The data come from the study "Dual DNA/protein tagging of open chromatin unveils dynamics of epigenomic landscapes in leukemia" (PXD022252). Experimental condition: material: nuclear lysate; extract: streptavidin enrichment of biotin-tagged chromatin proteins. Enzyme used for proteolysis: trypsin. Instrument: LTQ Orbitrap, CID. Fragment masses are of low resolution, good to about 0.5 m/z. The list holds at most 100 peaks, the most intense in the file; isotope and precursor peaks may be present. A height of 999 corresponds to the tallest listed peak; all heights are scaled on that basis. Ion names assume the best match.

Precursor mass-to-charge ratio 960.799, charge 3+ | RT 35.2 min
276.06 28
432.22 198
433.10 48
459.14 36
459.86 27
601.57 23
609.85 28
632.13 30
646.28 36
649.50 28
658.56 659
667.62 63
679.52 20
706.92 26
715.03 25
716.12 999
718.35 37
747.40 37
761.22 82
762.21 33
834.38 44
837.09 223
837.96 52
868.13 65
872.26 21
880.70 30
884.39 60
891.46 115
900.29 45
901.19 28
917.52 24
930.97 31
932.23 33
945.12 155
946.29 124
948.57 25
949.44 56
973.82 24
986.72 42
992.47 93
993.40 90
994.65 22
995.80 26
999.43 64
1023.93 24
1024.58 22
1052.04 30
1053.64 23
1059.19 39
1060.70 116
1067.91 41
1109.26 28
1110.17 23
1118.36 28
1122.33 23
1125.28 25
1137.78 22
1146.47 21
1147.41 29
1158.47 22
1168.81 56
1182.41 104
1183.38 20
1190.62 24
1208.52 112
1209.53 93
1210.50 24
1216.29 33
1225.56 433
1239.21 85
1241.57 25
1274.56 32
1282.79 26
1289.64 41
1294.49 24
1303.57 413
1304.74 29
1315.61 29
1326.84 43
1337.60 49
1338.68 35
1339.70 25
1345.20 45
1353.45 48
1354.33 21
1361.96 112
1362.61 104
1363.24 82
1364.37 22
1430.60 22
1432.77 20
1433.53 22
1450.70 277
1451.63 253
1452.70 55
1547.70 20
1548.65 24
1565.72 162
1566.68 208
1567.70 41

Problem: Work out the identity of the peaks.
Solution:
m/z 276.06: y2
m/z 646.28: y6
m/z 747.40: y7
m/z 834.38: y8
m/z 891.46: y9
m/z 992.47: y10
m/z 1208.52: y12
m/z 1337.60: y13
m/z 1450.70: y14
m/z 1565.72: y15
m/z 1060.70: y20^2
m/z 1225.56: y23^2
m/z 1282.79: y24^2
m/z 432.22: b2
m/z 917.52: b6
m/z 1315.61: b10
m/z 658.56: b10^2
m/z 1430.60: b11
m/z 716.12: b11^2
m/z 837.09: b13^2
m/z 945.12: b15^2
m/z 1023.93: b17^2
m/z 1182.41: b21^2
m/z 1303.57: b23^2
m/z 433.10: b2 isotope
m/z 1209.53: y12 isotope
m/z 1338.68: y13 isotope
m/z 1451.63: y14 isotope

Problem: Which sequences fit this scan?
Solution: (tmt)-SDISERPSVDDIESETGSTGALETR
Confidence: near certain, 99%
Could also be: none

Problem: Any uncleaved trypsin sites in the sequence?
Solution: The peptide contains none.